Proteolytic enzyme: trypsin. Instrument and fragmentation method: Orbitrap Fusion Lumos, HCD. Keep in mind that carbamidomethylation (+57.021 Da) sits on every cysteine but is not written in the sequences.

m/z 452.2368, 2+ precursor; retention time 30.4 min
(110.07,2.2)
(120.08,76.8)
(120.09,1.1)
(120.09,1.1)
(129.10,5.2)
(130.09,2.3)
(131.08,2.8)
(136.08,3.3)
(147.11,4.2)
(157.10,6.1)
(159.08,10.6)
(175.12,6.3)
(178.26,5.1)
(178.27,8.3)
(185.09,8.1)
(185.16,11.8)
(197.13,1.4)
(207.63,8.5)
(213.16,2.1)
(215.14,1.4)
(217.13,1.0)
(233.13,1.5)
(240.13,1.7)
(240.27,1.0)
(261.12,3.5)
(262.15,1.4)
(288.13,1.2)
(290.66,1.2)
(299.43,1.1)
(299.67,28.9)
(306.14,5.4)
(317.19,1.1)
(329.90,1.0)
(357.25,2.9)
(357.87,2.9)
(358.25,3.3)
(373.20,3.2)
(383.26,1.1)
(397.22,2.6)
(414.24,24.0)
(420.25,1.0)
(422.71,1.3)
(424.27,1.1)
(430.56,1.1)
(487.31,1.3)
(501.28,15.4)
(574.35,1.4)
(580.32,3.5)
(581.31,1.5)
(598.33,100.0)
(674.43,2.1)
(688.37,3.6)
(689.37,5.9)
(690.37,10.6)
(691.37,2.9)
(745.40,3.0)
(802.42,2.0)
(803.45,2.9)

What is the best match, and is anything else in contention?
TGFPSPAAR
Estimated probability: 99%

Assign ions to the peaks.
120.08 [immonium F], 131.08 [a2], 157.10 [PS-28 internal], 159.08 [b2], 175.12 [y1], 185.09 [PS internal], 207.63 [y4^2], 240.13 [PAA internal], 288.13 [b3-18], 290.66 [y6-18^2], 299.67 [y6^2], 306.14 [b3], 317.19 [y3], 373.20 [y7^2], 397.22 [y4-17], 414.24 [y4], 501.28 [y5], 580.32 [y6-18], 598.33 [y6], 745.40 [y7], 802.42 [y8]

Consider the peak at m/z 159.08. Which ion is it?
The m/z 159.08 peak is b2, meaning the first 2 residues (TG), charge 1+.

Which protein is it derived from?
Neurocan core protein (NCAN, A0A0A0MXI6, Papio anubis), residues 342 to 350.